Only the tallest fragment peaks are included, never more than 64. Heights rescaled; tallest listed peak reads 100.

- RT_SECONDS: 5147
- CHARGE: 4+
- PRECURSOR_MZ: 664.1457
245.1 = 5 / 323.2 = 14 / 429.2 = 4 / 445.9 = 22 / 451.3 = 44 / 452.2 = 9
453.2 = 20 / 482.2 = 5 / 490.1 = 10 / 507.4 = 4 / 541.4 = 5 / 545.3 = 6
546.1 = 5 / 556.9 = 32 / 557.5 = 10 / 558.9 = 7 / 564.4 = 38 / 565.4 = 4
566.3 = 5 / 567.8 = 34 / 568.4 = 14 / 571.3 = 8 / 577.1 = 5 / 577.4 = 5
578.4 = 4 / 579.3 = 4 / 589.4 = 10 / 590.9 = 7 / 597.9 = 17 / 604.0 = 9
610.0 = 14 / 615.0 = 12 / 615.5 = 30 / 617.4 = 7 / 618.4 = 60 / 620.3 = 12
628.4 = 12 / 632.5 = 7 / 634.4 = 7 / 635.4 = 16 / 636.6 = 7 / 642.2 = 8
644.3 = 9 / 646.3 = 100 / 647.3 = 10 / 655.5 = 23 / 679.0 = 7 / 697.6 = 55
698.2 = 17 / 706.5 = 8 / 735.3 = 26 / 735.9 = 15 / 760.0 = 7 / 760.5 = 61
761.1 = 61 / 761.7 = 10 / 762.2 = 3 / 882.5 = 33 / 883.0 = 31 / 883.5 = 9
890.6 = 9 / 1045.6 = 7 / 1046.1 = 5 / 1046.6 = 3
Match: [TMTpro]-LVYK[TMTpro]PFYPM[Oxidation]PSAALK[TMTpro]
Reliability: very strong
Molecular formula: C109[13C]21H204N20[15N]6O29S; Calculated monoisotopic mass: 2652.5535 Da; Organism: Streptomyces formicae; Precursor neutral mass: 2652.554 Da
Peak assignments:
445.9  y6^2
451.3  y1
452.2  y1 13C
556.9  b4^2
558.9  y8-H2O^2
564.4  y2
565.4  y2 13C
567.8  y8^2
617.4  y3-H2O
635.4  y3
636.6  y3 13C
679.0  b6^2
706.5  y4
760.5  b7^2
882.5  b9^2
890.6  y6
1045.6  b13^2

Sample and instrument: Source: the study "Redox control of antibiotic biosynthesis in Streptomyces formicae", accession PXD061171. Sampled organism(s): Streptomyces formicae. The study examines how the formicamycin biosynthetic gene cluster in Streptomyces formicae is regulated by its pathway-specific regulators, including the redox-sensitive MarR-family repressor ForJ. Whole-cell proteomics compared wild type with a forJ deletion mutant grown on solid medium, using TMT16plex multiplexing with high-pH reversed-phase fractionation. The protease here was trypsin. Data were collected with CID fragmentation on Orbitrap Eclipse. Expect fragment mass errors of up to 0.5 m/z.